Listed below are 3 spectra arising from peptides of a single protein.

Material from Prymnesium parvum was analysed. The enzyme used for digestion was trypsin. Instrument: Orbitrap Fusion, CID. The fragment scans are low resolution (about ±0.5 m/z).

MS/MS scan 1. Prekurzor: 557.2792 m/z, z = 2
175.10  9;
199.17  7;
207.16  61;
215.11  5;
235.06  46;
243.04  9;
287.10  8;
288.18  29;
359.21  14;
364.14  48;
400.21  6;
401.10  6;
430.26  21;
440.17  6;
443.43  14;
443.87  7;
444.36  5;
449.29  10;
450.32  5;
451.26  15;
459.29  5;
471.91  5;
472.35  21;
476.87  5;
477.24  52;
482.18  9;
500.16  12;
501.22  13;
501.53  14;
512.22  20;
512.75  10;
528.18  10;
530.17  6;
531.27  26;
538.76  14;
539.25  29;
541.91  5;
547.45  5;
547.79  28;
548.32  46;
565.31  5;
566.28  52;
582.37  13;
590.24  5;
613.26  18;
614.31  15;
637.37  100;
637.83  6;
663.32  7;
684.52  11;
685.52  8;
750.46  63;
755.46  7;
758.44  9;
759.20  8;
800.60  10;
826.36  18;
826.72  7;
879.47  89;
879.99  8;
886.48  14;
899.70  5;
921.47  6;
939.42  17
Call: SFELADYIR (confidence 99%)
Assignments: y1 at 175.10, a2 at 207.16, b2 at 235.06, y2 at 288.18, b3 at 364.14, y7^2+ at 440.17, y3 at 451.26, b4-H2O at 459.29, b4 at 477.24, b5-H2O at 530.17, precursor-H2O^2+ at 548.32, y4 at 566.28, y5 at 637.37, b6 at 663.32, y6 at 750.46, b7 at 826.36, y7 at 879.47, b8-H2O at 921.47, b8 at 939.42

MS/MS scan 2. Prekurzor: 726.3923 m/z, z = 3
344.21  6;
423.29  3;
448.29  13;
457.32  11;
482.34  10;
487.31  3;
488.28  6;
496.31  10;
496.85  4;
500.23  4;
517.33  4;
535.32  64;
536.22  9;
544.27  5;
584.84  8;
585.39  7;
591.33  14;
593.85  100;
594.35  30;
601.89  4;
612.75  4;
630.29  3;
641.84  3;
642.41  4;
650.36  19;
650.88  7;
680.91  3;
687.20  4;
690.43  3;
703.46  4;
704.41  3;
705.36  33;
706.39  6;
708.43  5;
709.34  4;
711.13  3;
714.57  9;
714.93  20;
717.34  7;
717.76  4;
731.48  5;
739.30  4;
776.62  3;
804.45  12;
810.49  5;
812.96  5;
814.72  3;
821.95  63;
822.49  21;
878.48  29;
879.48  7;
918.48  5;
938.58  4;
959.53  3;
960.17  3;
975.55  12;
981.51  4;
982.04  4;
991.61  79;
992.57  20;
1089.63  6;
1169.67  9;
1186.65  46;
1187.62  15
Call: SKYGVPVFLPNGNVNPAYLK (confidence 99%)
Assignments: y3 at 423.29, y9^2+ at 488.28, b9^2+ at 496.31, b5-H2O at 517.33, b5 at 535.32, b5 iso1 at 536.22, y5 at 591.33, y11^2+ at 593.85, b11^2+ at 601.89, y12^2+ at 650.36, a7 at 703.46, y6 at 705.36, y6 iso1 at 706.39, b7 at 731.48, y7 at 804.45, y15^2+ at 821.95, b8 at 878.48, b8 iso1 at 879.48, y8 at 918.48, b18^2+ at 959.53, y9 at 975.55, y18^2+ at 981.51, b9 at 991.61, b9 iso1 at 992.57, y10 at 1089.63, y11-NH3 at 1169.67, y11 at 1186.65, y11 iso1 at 1187.62

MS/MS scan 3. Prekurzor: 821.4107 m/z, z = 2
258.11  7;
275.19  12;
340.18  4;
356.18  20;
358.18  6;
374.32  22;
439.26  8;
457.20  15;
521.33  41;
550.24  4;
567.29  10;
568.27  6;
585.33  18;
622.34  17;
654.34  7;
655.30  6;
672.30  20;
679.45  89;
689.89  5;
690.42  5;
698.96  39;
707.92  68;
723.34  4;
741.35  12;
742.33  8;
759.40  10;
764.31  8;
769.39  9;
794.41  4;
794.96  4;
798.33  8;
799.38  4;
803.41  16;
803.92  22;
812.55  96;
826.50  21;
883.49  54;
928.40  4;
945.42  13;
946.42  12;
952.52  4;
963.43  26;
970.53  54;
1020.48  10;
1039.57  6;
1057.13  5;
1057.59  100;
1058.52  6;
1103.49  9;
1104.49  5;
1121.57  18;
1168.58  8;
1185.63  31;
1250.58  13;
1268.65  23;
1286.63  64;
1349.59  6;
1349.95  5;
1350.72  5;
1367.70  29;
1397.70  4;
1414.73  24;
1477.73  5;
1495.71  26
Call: NIQTQSSGFGTFVQK (confidence 99%)
Assignments: y2-NH3 at 258.11, y2 at 275.19, b3 at 356.18, y3 at 374.32, b4-H2O at 439.26, b4 at 457.20, y4 at 521.33, b5-H2O at 567.29, b5 at 585.33, y5 at 622.34, b6-H2O at 654.34, b6 at 672.30, y6 at 679.45, y13-H2O^2+ at 698.96, y13^2+ at 707.92, b7-H2O at 741.35, b7 at 759.40, b8-H2O at 798.33, precursor-H2O^2+ at 812.55, y7 at 826.50, y8 at 883.49, b9-H2O at 945.42, y9-H2O at 952.52, b9 at 963.43, y9 at 970.53, b10 at 1020.48, y10-H2O at 1039.57, y10 at 1057.59, y10 iso1 at 1058.52, b11-H2O at 1103.49, b11 at 1121.57, y11-NH3 at 1168.58, y11 at 1185.63, b12-H2O at 1250.58, b12 at 1268.65, y12 at 1286.63, b13-H2O at 1349.59, b13 at 1367.70, y13-NH3 at 1397.70, y13 at 1414.73, b14-H2O at 1477.73, b14 at 1495.71

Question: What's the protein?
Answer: Uncharacterized protein (AB1Y20_022173, A0AB34JIK0).

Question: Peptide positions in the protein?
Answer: NIQTQSSGFGTFVQK (108-122), SKYGVPVFLPNGNVNPAYLK (130-149), SFELADYIR (178-186).

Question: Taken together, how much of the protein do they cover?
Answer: 22%, that is 44 of 203 residues.